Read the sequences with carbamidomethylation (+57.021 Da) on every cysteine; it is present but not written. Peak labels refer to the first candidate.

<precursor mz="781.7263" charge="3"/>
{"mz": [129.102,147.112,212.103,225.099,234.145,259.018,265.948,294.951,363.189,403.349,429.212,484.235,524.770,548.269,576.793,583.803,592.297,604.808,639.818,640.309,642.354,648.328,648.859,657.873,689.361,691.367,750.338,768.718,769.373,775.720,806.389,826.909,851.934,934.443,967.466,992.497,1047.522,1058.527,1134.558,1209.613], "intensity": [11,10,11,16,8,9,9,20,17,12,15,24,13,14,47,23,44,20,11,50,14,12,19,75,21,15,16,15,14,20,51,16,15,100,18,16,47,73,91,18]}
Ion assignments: 147.112 [y1+ +K], 234.145 [y2+ +S], 363.189 [y3+ +E], 592.297 [y5+ +TQ], 691.367 [y6+ +V], 806.389 [y7+ +D], 934.443 [y8+ +Q], 1047.522 [y9+ +I], 1134.558 [y10+ +S], 851.934 [y15++], 429.212 [b4+], 640.309 [b6+ +PN], 967.466 [b9+ +PMV], 484.235 [b9++], 548.269 [b10++ +Q], 604.808 [b11++ +L], 648.328 [b12++ +S], 129.102 [y1-H2O+], 639.818 [b12-NH3++], 775.720 [p-NH3+++], 212.103 [internal PN]
What it could be:
- GNKEPNPMVQLSIQDVTQESK as its M+1 isotope - 0.90
Modifications: none | Elemental formula: C98H164N28O36S | Monoisotopic mass: 2341.1584 Da | Backbone bonds with an ion: 13 of 20 | Source protein: Extended synaptotagmin-1 (ESYT1, Q9BSJ8) | Species: Homo sapiens | Neutral mass: 2342.157 Da (M+1 peak) | Residues whose order the peaks leave open: G1-E4, P5-N6, P7-V9, T17-Q18

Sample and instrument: Taxonomy: Homo sapiens. Protein cleavage by trypsin. The spectra were recorded with HCD fragmentation.